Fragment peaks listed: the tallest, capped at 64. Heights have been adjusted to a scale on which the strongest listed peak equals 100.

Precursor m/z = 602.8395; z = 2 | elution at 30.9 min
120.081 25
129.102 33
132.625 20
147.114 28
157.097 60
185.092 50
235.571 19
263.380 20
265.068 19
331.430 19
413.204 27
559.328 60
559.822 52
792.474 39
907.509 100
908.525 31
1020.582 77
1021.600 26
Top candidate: SPLDFALWKK (confidence 0.99)
Formula: C59H89N13O14 | Monoisotopic mass: 1203.6652 Da | Explained intensity: 71% | From protein: Cysteine--tRNA ligase (cysS, A0A4P9C7G6) | Protein's organism: Eubacterium maltosivorans | Observed mass: 1203.664 Da | Stretches of unproven order: F5-K9
Fragment annotation: {"907.509": "y(7)", "1020.582": "y(8)", "559.328": "y(9)(2+)", "157.097": "a(2)", "185.092": "b(2)", "792.474": "y(6)", "129.102": "y(1)-H2O", "147.114": "y(1)", "413.204": "b(4)", "120.081": "immonium F"}

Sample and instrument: Organism of origin: Eubacterium maltosivorans. Recorded for this sample: material: cells; medium: basal medium with 2.5 g/L peptone and 2.5 g/L yeast extract; time: late exponential phase. The enzyme used for digestion was trypsin. Setup: Orbitrap Exploris 480, HCD.